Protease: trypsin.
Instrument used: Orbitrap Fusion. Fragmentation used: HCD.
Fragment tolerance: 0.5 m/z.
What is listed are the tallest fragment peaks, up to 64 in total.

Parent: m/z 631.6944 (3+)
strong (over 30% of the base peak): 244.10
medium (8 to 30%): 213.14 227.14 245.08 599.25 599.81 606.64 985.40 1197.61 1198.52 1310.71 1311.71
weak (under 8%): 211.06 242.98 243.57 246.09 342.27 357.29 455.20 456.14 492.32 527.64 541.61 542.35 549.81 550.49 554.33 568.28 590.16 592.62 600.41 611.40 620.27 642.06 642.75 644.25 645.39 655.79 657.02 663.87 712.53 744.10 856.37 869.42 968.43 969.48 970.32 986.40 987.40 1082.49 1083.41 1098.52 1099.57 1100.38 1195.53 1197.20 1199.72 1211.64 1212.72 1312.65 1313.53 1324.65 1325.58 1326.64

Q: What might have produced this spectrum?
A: VIEIVREENDLLLLPQ
Conf.: very strong

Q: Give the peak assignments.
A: 244.10 -> y2; 1310.71 -> b11; 1197.61 -> b10; 1311.71 -> b11 iso1; 213.14 -> b2; 599.25 -> b10^2; 1198.52 -> b10 iso1; 227.14 -> y2-NH3; 342.27 -> b3; 357.29 -> y3; 455.20 -> b4; 1082.49 -> b9; 655.79 -> b11^2; 554.33 -> b5

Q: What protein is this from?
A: N-acyl-aliphatic-L-amino acid amidohydrolase (F20D10.340, Q9SZM2), residues 684 to 699; number of other genes with the same peptide: 3.

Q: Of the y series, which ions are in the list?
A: y2 and y3.

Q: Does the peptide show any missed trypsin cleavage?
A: 1: after R6.